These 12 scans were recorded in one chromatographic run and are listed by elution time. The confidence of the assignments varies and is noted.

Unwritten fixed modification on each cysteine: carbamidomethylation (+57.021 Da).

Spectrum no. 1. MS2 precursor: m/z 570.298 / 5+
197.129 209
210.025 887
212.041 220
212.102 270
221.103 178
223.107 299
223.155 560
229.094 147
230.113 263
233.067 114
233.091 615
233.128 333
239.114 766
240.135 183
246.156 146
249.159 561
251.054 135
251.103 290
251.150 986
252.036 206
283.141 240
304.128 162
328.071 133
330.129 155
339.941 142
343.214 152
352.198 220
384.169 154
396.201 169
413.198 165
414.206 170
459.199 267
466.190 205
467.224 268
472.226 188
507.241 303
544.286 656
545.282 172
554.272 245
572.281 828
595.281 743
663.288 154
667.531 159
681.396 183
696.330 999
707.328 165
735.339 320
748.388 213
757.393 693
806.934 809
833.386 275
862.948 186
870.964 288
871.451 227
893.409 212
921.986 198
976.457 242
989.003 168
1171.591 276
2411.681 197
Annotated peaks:
- y5, 696.330
- b5, 572.281
- y13^2+, 806.934
- y4, 595.281
- y12^2+, 757.393
- a5, 544.286
- y14^2+, 870.964
- y9, 1171.591
- y6, 833.386
- y3, 467.224
- internal-GYTH, 459.199
- b10^2+, 554.272
- internal-THL, 352.198
- y12-H2O^2+, 748.388
- y7-H2O^2+, 472.226
Ranked matches:
- LGYTHLYSATQVSVRPLQHTQYER (highly likely)
Intensity explained: 37%; Cleavages seen: 9 of 23; Source protein: Dolichyl-diphosphooligosaccharide--protein glycosyltransferase 48 kDa subunit (ddost.L, A0A1L8FPF9); Order taken from the database: L1-H5, L6-T10, S13-R15, P16-Q18, Y22-R24

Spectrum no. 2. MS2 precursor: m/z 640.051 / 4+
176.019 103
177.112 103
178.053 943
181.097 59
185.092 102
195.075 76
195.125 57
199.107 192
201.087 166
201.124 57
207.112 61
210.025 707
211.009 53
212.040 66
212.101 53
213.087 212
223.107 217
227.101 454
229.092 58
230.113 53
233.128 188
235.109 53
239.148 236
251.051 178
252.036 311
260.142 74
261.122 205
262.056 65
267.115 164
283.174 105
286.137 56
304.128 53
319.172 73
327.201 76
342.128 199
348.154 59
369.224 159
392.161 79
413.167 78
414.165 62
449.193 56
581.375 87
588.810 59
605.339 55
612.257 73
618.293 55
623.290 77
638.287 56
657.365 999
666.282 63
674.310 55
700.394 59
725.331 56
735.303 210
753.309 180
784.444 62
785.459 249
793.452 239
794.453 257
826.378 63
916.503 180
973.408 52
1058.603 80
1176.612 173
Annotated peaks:
- y7, 657.365
- y8, 785.459
- b7-H2O, 735.303
- b7, 753.309
- y9, 916.503
- y11, 1176.612
- internal-PYM, 392.161
- y3, 319.172
- b6, 666.282
- internal-SPY, 348.154
- y11^2+, 588.810
- a6, 638.287
- b9, 973.408
Ranked matches:
- GRDSYSSYGSFSSPYMKPAAVGSR (highly likely)
Intensity explained: 25%; Cleavages seen: 8 of 23; Order taken from the database: G1-S6, Y8-G9, S10-S13, P14-Y15, P18-V21, G22-R24

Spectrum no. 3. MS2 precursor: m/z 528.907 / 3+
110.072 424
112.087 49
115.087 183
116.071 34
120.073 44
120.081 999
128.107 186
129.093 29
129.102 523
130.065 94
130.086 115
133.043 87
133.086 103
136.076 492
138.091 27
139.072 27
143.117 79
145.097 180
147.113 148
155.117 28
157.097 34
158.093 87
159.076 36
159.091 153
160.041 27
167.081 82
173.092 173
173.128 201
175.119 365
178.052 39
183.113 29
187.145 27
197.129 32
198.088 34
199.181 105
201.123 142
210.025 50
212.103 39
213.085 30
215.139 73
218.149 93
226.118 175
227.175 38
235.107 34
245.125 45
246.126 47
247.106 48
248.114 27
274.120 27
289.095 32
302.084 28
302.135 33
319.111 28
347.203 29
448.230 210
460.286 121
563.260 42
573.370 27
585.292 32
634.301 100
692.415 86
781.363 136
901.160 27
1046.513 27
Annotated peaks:
- immonium F, 120.081
- immonium Y, 136.076
- y1, 175.119
- y3, 448.230
- a2, 145.097
- internal-PQ, 226.118
- b2, 173.092
- immonium W, 159.091
- y6, 781.363
- y5, 634.301
- y1-NH3, 158.093
- immonium R-NH3, 112.087
- internal-WS-CO, 246.126
- y2-NH3, 245.125
- y4, 563.260
- internal-NP, 212.103
- b3, 302.135
- internal-WS, 274.120
Ranked matches:
- TAEYNPQFADWSR (almost certain)
Intensity explained: 47%; Cleavages seen: 7 of 12; Source protein: Piwi-like protein 1 (XELAEV_18014073mg, A0A974DSV2); Order taken from the database: T1-A2, Y4-Q7, W11-S12

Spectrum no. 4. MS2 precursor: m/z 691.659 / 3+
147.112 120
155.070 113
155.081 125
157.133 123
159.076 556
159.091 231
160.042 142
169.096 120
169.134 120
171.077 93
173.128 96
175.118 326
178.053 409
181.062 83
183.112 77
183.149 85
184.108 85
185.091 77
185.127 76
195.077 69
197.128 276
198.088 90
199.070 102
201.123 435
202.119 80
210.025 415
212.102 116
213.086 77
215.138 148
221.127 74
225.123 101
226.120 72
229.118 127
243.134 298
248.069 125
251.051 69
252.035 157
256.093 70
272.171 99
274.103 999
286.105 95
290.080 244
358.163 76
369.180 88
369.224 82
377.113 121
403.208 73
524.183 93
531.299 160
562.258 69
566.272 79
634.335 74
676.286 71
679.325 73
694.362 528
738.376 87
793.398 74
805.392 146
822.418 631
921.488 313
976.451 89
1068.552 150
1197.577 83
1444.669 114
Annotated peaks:
- b3, 274.103
- y6, 822.418
- b2, 159.076
- y5, 694.362
- y7, 921.488
- y4, 531.299
- y8, 1068.552
- y6-NH3, 805.392
- internal-SCE, 377.113
- y1, 147.112
- y11, 1444.669
- internal-SCEF, 524.183
- b4-H2O, 369.180
- internal-DLE, 358.163
- y10^2+, 679.325
- b3-H2O, 256.093
Ranked matches:
- TGDLELSCEFVQYNNRK (almost certain)
Intensity explained: 40%; Cleavages seen: 10 of 16; Order taken from the database: T1-G2, L4-L6, C8-E9, N14-R16

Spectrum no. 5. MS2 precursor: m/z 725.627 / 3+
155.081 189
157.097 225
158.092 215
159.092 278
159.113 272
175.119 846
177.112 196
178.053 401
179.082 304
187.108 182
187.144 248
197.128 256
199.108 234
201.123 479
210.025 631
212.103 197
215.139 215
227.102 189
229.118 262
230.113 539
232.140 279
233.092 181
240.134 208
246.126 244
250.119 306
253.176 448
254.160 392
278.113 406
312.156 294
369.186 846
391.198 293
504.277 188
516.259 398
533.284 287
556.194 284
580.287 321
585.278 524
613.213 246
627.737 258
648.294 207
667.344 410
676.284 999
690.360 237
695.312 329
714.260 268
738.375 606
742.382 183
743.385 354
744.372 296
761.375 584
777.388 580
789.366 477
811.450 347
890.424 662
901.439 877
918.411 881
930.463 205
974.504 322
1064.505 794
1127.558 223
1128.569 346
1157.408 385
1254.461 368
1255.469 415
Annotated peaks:
- y1, 175.119
- b2, 278.113
- y5, 695.312
- y4, 580.287
- a2, 250.119
- b3, 391.198
- y1-NH3, 158.092
Ranked matches:
- NYLASYGDTGDYCDNYQR (highly likely)
Intensity explained: 11%; Cleavages seen: 5 of 17; Order taken from the database: N1-Y2, A4-C13, N15-Q17

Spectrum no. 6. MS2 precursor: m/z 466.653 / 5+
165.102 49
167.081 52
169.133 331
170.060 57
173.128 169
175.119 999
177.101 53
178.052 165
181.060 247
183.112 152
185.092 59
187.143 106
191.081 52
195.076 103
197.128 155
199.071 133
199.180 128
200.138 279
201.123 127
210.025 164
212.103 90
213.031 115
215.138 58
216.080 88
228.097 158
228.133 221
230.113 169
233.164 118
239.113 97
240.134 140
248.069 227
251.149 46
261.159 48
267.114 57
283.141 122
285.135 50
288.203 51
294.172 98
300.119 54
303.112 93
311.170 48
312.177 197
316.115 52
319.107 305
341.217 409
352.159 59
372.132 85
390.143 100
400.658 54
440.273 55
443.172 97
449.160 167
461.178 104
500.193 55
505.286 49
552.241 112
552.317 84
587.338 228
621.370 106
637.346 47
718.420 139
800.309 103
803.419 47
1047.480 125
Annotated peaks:
- y1, 175.119
- b3, 341.217
- a2, 200.138
- y4, 587.338
- b2, 228.133
- y2, 312.177
- y8, 1047.480
- y4^2+, 294.172
- y3, 440.273
- y6, 803.419
Ranked matches:
- NLLFQPVTQLKDETDFKHR (highly likely)
Intensity explained: 31%; Cleavages seen: 8 of 18; Order taken from the database: N1-L2, F4-K11, D12-E13, T14-D15

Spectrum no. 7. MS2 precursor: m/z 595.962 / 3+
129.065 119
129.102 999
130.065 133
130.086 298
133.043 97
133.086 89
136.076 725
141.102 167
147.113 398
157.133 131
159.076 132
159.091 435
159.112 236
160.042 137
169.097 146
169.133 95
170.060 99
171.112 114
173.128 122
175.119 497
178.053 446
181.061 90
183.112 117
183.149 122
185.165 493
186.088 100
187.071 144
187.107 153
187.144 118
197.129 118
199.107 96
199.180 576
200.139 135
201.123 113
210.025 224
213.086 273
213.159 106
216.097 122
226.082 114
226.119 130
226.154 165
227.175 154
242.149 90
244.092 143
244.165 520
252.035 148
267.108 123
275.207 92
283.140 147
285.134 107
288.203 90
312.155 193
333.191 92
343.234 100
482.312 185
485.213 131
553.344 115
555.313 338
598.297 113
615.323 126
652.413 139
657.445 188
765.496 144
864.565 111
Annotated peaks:
- y1-H2O, 129.102
- y2, 244.165
- y1, 147.113
- y5, 555.313
- y1-NH3, 130.086
- y2-H2O, 226.154
- b4, 485.213
- b5, 598.297
- y3, 343.234
Ranked matches:
- AFHELQGDFSVPDVPK (highly likely)
Intensity explained: 24%; Cleavages seen: 6 of 15; Order taken from the database: A1-E4, Q6-V11, P12-D13

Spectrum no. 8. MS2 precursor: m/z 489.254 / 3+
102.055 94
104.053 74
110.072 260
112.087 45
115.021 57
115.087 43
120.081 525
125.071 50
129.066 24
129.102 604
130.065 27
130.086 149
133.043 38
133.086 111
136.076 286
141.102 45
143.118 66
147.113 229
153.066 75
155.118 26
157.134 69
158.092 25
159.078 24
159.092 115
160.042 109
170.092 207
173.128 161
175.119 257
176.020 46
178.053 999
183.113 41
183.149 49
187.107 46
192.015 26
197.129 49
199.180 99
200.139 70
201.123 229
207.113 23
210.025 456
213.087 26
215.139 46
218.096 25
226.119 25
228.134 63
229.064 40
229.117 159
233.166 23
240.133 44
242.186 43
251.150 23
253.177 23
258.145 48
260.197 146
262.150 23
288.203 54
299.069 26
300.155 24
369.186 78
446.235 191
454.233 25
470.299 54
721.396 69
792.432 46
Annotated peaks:
- immonium F, 120.081
- y1, 175.119
- y4, 446.235
- immonium M, 104.053
- y6, 721.396
- y7, 792.432
- immonium R-NH3, 112.087
- b2-NH3, 229.064
- a2, 218.096
- y8^2+, 454.233
- y1-NH3, 158.092
- y2, 262.150
Ranked matches:
- NMSILDAFKPSSR (almost certain)
Intensity explained: 19%; Cleavages seen: 6 of 12; Order taken from the database: N1-L5, F8-K9, P10-S11

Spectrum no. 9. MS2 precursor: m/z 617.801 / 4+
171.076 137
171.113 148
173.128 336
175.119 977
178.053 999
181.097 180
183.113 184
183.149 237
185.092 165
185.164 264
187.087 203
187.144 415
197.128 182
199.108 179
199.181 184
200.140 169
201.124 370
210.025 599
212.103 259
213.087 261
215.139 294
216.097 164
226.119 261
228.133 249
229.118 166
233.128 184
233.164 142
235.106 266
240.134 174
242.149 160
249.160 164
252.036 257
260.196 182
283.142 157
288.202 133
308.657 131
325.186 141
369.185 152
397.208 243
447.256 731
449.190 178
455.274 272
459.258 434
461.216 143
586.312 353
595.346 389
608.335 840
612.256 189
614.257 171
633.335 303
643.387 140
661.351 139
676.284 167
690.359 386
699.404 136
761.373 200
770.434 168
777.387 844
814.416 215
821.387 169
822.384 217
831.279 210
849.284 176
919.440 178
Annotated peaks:
- y4, 459.258
- b5, 586.312
- b4, 455.274
- b7, 814.416
- y7, 821.387
- y6, 661.351
- b6, 699.404
Ranked matches:
- RINAMLDNSLDFTGVCTTPNTK (highly likely)
Intensity explained: 10%; Cleavages seen: 7 of 21; Order taken from the database: R1-A4, N8-V15, P19-K22

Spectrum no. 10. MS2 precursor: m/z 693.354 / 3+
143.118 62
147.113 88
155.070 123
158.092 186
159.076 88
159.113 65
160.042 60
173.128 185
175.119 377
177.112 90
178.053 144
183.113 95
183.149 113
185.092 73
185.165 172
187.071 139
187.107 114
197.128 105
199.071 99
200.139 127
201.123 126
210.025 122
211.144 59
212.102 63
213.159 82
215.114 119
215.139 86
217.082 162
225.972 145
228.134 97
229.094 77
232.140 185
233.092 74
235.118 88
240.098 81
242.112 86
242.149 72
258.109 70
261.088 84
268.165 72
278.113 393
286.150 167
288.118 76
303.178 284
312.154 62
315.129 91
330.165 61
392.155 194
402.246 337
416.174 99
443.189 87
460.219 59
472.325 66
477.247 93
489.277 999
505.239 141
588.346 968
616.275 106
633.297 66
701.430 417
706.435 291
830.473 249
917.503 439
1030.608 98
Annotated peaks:
- y5, 489.277
- y6, 588.346
- y9, 917.503
- y7, 701.430
- b2, 278.113
- y1, 175.119
- y4, 402.246
- y3, 303.178
- y8, 830.473
- b3, 392.155
- y1-NH3, 158.092
- internal-LS-CO, 173.128
- y2, 232.140
- internal-IV-CO, 185.165
- y3-NH3, 286.150
- internal-SE, 217.082
- b4, 505.239
- internal-GE, 187.071
- internal-NL-CO, 200.139
- internal-LS, 201.123
- y2-NH3, 215.114
- internal-VS, 187.107
- b5-NH3, 616.275
- internal-QTGE, 416.174
- internal-SE-H2O, 199.071
- internal-NL, 228.134
- internal-LS-H2O, 183.113
- a4, 477.247
- internal-GEQ, 315.129
- internal-TG, 159.076
- b2-NH3, 261.088
- internal-IV, 213.159
- internal-EQ-H2O, 240.098
- internal-NN, 229.094
- internal-TGE, 288.118
- internal-LQ, 242.149
- internal-EQ, 258.109
- b5, 633.297
- internal-VS-CO, 159.113
- internal-LSE-H2O, 312.154
- internal-LSE, 330.165
Ranked matches:
- YNNLQTGEQLSEIVSVAGR (about even)
- YNNIQTGEQLSEIVSVAGR (about even)
Leucine and isoleucine cannot be told apart here.

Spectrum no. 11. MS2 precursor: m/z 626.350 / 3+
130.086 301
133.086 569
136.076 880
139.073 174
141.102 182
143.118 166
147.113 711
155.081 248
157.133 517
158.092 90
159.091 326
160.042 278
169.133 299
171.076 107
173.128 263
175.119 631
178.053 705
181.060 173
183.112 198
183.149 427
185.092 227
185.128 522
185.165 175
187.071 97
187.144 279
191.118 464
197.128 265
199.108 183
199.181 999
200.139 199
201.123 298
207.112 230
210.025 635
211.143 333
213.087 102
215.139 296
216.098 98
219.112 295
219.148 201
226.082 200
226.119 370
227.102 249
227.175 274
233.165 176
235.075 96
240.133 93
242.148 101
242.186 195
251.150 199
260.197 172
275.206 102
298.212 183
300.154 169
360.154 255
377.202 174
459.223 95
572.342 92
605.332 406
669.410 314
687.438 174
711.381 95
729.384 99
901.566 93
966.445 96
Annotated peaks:
- a2, 199.181
- y1, 147.113
- y1-NH3, 130.086
- b2, 227.175
- y6, 687.438
- y2, 275.206
- y8, 901.566
- y10^2+, 572.342
Ranked matches:
- ILSM[+15.9949]SADIETIGEILKK (highly likely)
Intensity explained: 16%; Cleavages seen: 6 of 16; Source protein: Heterogeneous nuclear ribonucleoprotein K (hnrnpk.S, Q7ZXK8); Order taken from the database: S3-D7, I8-E9, T10-I11, G12-L15

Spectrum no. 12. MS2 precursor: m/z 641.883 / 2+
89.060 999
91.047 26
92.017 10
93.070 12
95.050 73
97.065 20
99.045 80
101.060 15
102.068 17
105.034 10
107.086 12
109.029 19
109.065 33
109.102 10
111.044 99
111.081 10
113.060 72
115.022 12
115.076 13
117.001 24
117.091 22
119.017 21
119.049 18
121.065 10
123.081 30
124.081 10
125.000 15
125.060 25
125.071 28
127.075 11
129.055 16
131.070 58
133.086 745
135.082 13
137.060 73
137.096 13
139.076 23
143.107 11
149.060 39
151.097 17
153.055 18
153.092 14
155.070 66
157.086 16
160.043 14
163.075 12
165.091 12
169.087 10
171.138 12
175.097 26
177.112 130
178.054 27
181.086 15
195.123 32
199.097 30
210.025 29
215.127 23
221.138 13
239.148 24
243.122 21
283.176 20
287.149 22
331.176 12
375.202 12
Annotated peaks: no assignments
Ranked matches: unknown

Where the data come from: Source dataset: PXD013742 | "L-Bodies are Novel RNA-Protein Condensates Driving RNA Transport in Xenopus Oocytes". The origin of the sample is Xenopus laevis. Sample conditions: material: oocyte lysate, cross-linked, size-exclusion void-volume fractions; time: stage II oocyte. Digestion protease: trypsin. Instrument used: Q Exactive.